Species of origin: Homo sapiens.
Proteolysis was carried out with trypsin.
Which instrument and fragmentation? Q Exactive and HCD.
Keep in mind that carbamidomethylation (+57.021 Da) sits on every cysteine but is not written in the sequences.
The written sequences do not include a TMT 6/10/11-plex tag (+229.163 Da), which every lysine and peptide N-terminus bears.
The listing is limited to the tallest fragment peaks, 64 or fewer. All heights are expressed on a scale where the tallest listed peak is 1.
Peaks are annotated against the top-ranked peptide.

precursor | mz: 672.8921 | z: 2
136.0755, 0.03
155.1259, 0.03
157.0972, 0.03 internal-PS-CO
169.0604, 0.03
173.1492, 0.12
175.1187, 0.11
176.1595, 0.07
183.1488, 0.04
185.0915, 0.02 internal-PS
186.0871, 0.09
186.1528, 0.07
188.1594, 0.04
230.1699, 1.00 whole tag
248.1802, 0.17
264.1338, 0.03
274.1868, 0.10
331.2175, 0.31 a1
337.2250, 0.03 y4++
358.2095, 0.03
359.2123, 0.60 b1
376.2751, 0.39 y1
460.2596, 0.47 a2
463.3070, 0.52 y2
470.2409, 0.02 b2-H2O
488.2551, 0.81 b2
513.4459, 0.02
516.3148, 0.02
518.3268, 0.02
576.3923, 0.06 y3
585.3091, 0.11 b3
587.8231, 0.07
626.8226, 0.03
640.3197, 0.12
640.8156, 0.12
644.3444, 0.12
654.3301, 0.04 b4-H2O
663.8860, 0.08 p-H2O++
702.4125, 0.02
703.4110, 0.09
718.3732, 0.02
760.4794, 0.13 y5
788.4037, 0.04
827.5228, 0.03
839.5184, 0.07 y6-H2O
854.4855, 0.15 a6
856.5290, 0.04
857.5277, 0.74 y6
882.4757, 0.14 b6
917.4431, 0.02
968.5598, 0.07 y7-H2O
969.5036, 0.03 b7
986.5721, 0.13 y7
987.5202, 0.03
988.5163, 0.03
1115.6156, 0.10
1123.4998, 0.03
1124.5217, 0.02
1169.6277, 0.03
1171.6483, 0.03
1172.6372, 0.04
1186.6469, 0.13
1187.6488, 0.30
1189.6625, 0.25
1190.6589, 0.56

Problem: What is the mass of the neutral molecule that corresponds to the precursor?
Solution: In daltons, 1343.770, from (m/z − 1.00728) × 2.

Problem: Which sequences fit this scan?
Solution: EEPSPISK
Assignment confidence: secure, 99%

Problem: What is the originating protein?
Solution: Myocardin-related transcription factor B (MRTFB, Q9ULH7), residues 918 to 925.

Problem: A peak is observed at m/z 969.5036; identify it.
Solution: m/z 969.5036: b7, the first 7 residues (EEPSPIS), charge 1+.

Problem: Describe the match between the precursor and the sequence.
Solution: The m/z calculates to 672.8924, so the error is -0.4 ppm.

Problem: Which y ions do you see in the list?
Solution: y1, y2, y3, y4, y5, y6 and y7.